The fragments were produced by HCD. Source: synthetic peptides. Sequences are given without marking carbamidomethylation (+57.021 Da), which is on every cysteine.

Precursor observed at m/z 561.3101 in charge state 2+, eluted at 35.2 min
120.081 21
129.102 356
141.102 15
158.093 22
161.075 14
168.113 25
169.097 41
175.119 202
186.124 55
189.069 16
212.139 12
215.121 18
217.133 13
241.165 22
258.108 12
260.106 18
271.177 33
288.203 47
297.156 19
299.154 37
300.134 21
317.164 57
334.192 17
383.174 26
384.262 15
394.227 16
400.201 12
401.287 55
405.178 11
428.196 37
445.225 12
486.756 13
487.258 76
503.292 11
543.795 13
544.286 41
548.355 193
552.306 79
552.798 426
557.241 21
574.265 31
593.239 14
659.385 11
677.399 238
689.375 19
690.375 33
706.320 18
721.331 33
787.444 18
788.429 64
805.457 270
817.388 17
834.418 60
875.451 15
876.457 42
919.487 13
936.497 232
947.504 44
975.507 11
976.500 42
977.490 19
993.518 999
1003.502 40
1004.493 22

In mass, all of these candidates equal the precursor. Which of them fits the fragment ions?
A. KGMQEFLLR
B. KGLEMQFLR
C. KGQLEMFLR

KGMQEFLLR, choice A.

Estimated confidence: 99%
Fragment ions:
  175.12 y1 +R
  288.20 y2 +L
  401.29 y3 +L
  548.36 y4 +F
  677.40 y5 +E
  805.46 y6 +Q
  936.50 y7 +M
  993.52 y8 +G
  186.12 b2 +KG
  317.16 b3 +M
  445.23 b4 +Q
  574.27 b5 +E
  721.33 b6 +F
  834.42 b7 +L
  947.50 b8 +L
  158.09 y1-NH3
  271.18 y2-NH3
  384.26 y3-NH3
  659.39 y5-H2O
  787.44 y6-H2O
  788.43 y6-NH3
  394.23 y6-H2O++
  975.51 y8-H2O
  976.50 y8-NH3
  168.11 b2-H2O
  169.10 b2-NH3
  299.15 b3-H2O
  300.13 b3-NH3
  428.20 b4-NH3
  557.24 b5-NH3
  817.39 b7-NH3
  552.31 precursor-H2O++
  552.80 precursor-NH3++
  161.08 internal-GM-CO
  189.07 internal-GM
  258.11 internal-QE
  260.11 internal-MQ
  405.18 internal-QEF
  120.08 imm F